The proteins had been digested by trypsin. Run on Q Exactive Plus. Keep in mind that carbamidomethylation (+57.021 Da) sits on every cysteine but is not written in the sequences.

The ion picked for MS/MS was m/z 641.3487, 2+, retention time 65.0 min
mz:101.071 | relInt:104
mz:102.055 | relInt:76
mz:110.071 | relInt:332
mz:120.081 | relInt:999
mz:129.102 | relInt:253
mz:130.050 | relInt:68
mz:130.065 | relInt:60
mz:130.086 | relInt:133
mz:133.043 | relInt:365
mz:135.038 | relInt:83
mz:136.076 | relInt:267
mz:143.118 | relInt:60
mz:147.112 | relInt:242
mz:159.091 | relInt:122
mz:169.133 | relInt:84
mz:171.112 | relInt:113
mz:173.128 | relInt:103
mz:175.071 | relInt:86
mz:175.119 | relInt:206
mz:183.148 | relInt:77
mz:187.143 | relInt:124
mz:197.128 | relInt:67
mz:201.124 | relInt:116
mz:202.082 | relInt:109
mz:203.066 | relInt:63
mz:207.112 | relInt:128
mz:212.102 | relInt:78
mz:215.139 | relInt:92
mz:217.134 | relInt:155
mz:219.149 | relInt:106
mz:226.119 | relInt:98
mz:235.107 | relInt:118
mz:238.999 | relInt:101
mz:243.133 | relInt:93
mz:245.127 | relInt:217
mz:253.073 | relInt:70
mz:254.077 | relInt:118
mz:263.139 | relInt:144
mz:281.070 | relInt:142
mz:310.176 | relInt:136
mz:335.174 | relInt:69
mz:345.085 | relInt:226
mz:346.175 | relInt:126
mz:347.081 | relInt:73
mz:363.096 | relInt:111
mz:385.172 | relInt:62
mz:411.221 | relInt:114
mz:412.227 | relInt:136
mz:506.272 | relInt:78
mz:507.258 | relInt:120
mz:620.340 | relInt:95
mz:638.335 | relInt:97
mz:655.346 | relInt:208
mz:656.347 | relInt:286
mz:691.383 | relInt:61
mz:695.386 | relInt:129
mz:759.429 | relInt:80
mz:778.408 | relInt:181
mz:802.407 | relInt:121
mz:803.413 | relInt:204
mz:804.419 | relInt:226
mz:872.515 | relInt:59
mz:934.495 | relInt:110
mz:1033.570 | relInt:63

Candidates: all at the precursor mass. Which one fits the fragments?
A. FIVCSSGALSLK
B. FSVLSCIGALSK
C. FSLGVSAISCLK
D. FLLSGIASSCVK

Answer: C
Matched b and y ions per candidate: 1 for A, 2 for B, 7 for C and 1 for D.

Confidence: almost certain
Peaks accounted for:
- y1+, 147.112
- y4+, 507.258
- y5+, 620.340
- y6+, 691.383
- y7+, 778.408
- y9+, 934.495
- b2+, 235.107
- y1-H2O+, 129.102
- y1-NH3+, 130.086
- a2+, 207.112
- imm(F), 120.081
- imm(C(cam)), 133.043